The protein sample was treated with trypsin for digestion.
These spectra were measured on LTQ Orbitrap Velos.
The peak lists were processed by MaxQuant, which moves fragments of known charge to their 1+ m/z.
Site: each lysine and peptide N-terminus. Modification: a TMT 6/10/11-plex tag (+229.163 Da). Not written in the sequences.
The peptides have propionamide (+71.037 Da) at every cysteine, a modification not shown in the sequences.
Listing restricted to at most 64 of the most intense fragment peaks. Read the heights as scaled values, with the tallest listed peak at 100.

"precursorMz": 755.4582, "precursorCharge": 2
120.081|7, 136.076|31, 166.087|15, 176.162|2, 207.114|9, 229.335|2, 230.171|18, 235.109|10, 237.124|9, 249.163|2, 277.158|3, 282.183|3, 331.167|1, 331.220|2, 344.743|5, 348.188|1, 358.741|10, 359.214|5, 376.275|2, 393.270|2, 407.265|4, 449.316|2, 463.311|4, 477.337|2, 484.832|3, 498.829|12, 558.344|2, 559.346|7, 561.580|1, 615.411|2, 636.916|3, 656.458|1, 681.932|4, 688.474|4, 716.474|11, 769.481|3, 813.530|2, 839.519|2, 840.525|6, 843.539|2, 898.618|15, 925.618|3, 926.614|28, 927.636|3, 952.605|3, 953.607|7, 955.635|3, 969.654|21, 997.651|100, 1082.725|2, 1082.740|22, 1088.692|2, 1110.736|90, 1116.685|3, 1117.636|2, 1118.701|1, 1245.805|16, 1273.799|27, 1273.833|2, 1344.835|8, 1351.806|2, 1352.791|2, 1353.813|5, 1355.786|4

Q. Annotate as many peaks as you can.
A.
mz,ion
166.087,y1
237.124,y2
359.214,b1
716.474,b2
813.530,b3
926.614,b4
997.651,b5
1110.736,b6
1273.799,b7
1344.835,b8
331.220,a1
688.474,a2
898.618,a4
969.654,a5
1082.740,a6
1245.805,a7
207.114,YA-CO internal
235.109,YA internal
249.163,LY-CO internal
277.158,LY internal
282.183,PLA internal
120.081,immonium F
136.076,immonium Y
230.171,tag ion

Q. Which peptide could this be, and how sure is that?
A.
- EKPLALYAF 0.99